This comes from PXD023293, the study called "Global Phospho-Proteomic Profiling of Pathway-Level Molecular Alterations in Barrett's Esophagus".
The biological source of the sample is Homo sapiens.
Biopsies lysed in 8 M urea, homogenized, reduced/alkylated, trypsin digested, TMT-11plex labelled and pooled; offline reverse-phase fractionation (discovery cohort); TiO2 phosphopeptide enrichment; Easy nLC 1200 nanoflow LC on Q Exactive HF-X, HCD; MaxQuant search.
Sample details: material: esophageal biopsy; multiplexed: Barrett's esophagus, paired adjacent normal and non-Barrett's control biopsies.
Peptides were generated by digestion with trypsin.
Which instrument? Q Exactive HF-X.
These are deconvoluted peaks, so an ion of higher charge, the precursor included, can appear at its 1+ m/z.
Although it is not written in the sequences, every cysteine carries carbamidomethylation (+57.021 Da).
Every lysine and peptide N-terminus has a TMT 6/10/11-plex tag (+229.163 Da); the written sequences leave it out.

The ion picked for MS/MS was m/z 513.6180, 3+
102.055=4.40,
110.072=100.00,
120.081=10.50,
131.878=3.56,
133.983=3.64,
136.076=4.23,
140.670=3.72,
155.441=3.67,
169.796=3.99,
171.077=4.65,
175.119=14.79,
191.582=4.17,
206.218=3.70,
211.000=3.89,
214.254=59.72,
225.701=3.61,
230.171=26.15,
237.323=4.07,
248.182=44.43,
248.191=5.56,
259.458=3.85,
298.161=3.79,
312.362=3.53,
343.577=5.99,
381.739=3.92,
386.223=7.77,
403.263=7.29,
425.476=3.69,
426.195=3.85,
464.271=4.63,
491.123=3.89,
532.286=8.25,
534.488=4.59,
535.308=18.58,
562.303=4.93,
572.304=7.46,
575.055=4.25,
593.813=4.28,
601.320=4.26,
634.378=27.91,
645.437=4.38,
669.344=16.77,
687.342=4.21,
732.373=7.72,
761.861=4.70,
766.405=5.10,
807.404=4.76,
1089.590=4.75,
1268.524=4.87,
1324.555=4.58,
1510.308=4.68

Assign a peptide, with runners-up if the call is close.
YAAVHVHTNAAR (99%)

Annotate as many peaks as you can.
110.072 = immonium H; 634.378 = b4; 230.171 = tag ion; 535.308 = b3; 669.344 = y6; 175.119 = y1; 532.286 = y5; 386.223 = b5++; 464.271 = b2; 136.076 = immonium Y

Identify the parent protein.
Protein phosphatase 1F (PPM1F, P49593), residues 208 to 219.